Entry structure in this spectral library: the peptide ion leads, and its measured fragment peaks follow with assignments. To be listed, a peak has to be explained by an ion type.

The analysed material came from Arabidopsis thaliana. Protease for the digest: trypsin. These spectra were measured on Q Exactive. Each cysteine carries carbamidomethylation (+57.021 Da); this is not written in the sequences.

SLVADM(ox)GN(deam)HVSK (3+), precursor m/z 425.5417
173.1290, 100% [a2]; 201.1250, 25% [b2]; 143.1190, 20% [internal VA-CO]; 642.3240, 18% [y6]; 234.1460, 17% [y2]
470.2710, 13% [y4]; 129.1030, 12% [y1-H2O]; 171.1130, 8% [internal VA]; 147.1140, 7% [y1]; 333.2150, 6% [y3]
904.3830, 6% [y8]; 130.0870, 3% [y1-NH3]; 725.3570, 3% [y7-CH4SO]; 456.2160, 3% [y9-CH4SO++]; 452.6990, 3% [y8++]
216.1350, 3% [y2-H2O]; 624.3100, 3% [y6-H2O]; 286.1390, 3% [internal VAD]; 789.3620, 3% [y7]; 420.6970, 3% [y8-CH4SO++]
840.3850, 2% [y8-CH4SO]; 409.1840, 2% [internal GN(deam)HV]; 975.4190, 2% [y9]; 488.2190, 2% [y9++]; 187.0720, 2% [internal AD]
237.1350, 2% [internal HV]; 263.0690, 2% [internal DM(ox)]; 209.1400, 2% [internal HV-CO]
Assignment confidence: 98%

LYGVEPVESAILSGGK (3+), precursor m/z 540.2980
348.1890, 100% [y4]; 461.2740, 91% [y5]; 861.4710, 65% [y9]; 732.4280, 64% [y8]; 574.3580, 61% [y6]
136.0760, 58% [imm. Y]; 249.1610, 47% [a2]; 129.1030, 42% [y1-H2O]; 562.2910, 38% [b5]; 261.1580, 35% [y3]
169.1340, 33% [internal PV-CO]; 645.4010, 30% [y7]; 326.1720, 23% [internal VEP]; 277.1560, 20% [b2]; 197.1300, 19% [internal PV]
843.4640, 18% [y9-H2O]; 157.0980, 17% [internal GV]; 334.1770, 15% [b3]; 405.2500, 15% [a4]; 147.1140, 15% [y1]
204.1350, 15% [y2]; 534.2950, 14% [precursor-H2O+++]; 659.3450, 14% [b6]; 758.4070, 14% [b7]; 1057.5959, 13% [y11]
449.2040, 12% [internal YGVE]; 383.1930, 12% [internal GVEP]; 286.1420, 12% [internal GVE]; 227.1040, 11% [internal EP]; 320.1630, 10% [internal YGV]
229.1200, 9% [internal VE]; 157.1340, 9% [internal AI-CO]; 529.2990, 8% [y11++]; 130.0870, 8% [y1-NH3]; 186.1240, 5% [y2-H2O]
433.2470, 5% [b4]; 544.2810, 5% [b5-H2O]; 330.1770, 4% [y4-H2O]; 960.5470, 4% [y10]; 443.2640, 4% [y5-H2O]
401.2040, 4% [internal ESAI]; 1045.5150, 4% [b10]; 131.0820, 4% [y3++]; 520.2940, 4% [y11-H2O++]; 159.0780, 3% [internal SA]
185.1290, 3% [internal AI]
Assignment confidence: 99%

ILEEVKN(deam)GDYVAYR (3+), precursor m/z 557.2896
958.4310, 100% [y8]; 136.0770, 68% [imm. Y]; 199.1810, 65% [a2]; 175.1200, 46% [y1]; 843.4050, 40% [y7]
409.2190, 38% [y3]; 1086.5220, 30% [y9]; 671.3560, 29% [y5]; 227.1770, 23% [b2]; 508.2910, 17% [y4]
372.1780, 17% [internal LEE]; 722.3480, 17% [y12++]; 543.7690, 16% [y9++]; 535.2560, 7% [y9-NH3++]
Assignment confidence: 99%

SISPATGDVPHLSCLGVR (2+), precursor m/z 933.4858
1038.5570, 100% [y9]; 789.9110, 28% [y15++]; 442.1950, 19% [internal PATGD]; 1309.6770, 17% [y12]; 691.3590, 17% [y6]
173.1290, 15% [a2]; 1137.6260, 15% [y10]; 201.1240, 13% [b2]; 833.4280, 13% [y16++]; 1410.7200, 10% [y13]
804.4440, 10% [y7]; 1578.8180, 9% [y15]; 519.7820, 9% [y9++]; 270.1470, 7% [b3-H2O]; 175.1200, 7% [y1]
941.5010, 7% [y8]; 541.2640, 7% [internal PATGDV]; 705.8660, 6% [y13++]; 256.1310, 6% [internal SPA]; 1481.7650, 6% [y14]
1252.6500, 6% [y11]; 169.0980, 5% [internal PA]; 288.1560, 5% [b3]; 780.9040, 5% [y15-H2O++]; 185.0930, 5% [internal SP]
604.3290, 4% [y5]; 741.3830, 4% [y14++]; 824.4230, 4% [y16-H2O++]; 357.1770, 4% [internal SPAT]; 1665.8590, 4% [y16]
331.2080, 4% [y3]; 141.1030, 4% [internal PA-CO]; 655.3360, 4% [y12++]; 569.3180, 3% [y10++]; 129.1030, 3% [internal GV-CO]
828.4150, 3% [b9]; 810.3990, 3% [b9-H2O]; 235.1200, 3% [internal PH]; 729.3480, 3% [b8]; 1021.5340, 3% [y9-NH3]
157.0980, 2% [internal GV]; 274.1040, 2% [internal TGD]; 456.2480, 2% [b5]; 238.1200, 2% [internal SPA-H2O]; 444.2950, 2% [y4]
Assignment confidence: 99%

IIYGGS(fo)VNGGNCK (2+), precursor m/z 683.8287
199.1820, 100% [a2]; 1140.4790, 66% [y11]; 977.4150, 56% [y10]; 136.0760, 51% [imm. Y]; 227.1770, 38% [b2]
535.2330, 27% [y5]; 649.2760, 26% [y6]; 920.3920, 22% [y9]; 1123.4570, 10% [y11-NH3]; 307.1450, 10% [y2]
221.0930, 9% [internal YG]; 478.2110, 9% [y4]; 129.1030, 9% [y1-H2O]; 748.3430, 8% [y7]; 960.3910, 8% [y10-NH3]
863.3720, 6% [y8]; 147.1130, 6% [y1]; 421.1860, 5% [y3]; 404.1620, 4% [y3-NH3]; 334.1780, 4% [internal IYG]
130.0870, 4% [y1-NH3]; 1253.5630, 4% [y12]
Assignment confidence: 90%